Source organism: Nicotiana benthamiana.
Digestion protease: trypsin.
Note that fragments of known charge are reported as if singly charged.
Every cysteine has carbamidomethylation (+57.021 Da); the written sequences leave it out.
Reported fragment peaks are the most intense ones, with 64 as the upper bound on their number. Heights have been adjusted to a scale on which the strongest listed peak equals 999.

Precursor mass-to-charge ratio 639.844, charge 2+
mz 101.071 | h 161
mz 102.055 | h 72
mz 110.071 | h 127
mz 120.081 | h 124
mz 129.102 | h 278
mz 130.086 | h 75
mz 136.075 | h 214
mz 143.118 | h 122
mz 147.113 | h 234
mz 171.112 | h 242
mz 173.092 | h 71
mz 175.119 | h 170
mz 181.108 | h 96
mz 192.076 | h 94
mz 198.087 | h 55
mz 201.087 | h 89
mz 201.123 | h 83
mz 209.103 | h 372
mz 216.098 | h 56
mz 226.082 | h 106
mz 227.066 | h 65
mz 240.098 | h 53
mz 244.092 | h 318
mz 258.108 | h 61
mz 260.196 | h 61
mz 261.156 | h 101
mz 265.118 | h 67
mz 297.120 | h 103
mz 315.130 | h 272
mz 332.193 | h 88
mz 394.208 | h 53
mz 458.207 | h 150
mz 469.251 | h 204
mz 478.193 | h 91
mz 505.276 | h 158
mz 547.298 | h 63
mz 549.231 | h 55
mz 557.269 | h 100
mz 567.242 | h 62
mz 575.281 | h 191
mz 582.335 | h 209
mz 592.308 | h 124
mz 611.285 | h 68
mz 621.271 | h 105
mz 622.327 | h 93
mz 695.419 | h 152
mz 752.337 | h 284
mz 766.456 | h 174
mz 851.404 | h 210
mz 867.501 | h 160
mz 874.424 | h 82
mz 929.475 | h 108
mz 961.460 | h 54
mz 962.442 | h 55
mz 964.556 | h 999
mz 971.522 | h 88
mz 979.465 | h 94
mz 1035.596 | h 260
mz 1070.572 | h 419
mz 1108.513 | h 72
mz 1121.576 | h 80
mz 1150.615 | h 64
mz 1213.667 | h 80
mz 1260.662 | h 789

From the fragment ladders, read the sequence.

Converting the precursor at m/z 639.844 (2+) to neutral mass gives 1277.673 Da.

y series, read from the C-terminus, beginning at water plus a proton (19.018):
y1 147.113: +128.095 = K
y2 261.156: +114.043 = N
y3 332.193: +71.037 = A
y4 469.251: +137.058 = H
y5 582.335: +113.084 = L/I
y6 695.419: +113.084 = L/I
y7 766.456: +71.037 = A
y8 867.501: +101.045 = T
y9 964.556: +97.055 = P
y10 1035.596: +71.040 = A
y11 1150.615: +115.019 = D
MH+ exceeds the last y ion by 128.07, corresponding to Q

The b ions, taken from the N-terminus, build up from a proton (1.007):
b2 244.092: +243.085 = a gap that may be D + Q, or E + N, or G + W (this step gives no order)
b3 315.130: +71.038 = A

The match is the peptide QDAPTAILHANK. Its calculated mass is 1277.673 Da. The steps do not tell L from I, so the letters chosen there are not shown by the ladders.

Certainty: confident
Fragment assignments:
- 964.556: y9
- 209.103: internal-HA
- 244.092: b2
- 129.102: y1-H2O
- 315.130: b3
- 1035.596: y10
- 147.113: y1
- 582.335: y5
- 469.251: y4
- 766.456: y7
- 101.071: a1
- 867.501: y8
- 695.419: y6
- 110.071: immonium H
- 929.475: b9-H2O
- 226.082: b2-H2O
- 297.120: b3-H2O
- 261.156: y2
- 181.108: internal-HA-CO
- 332.193: y3
- 130.086: y1-NH3
- 173.092: internal-TA
- 227.066: b2-NH3
- 1150.615: y11
- 567.242: b6-NH3
- 216.098: a2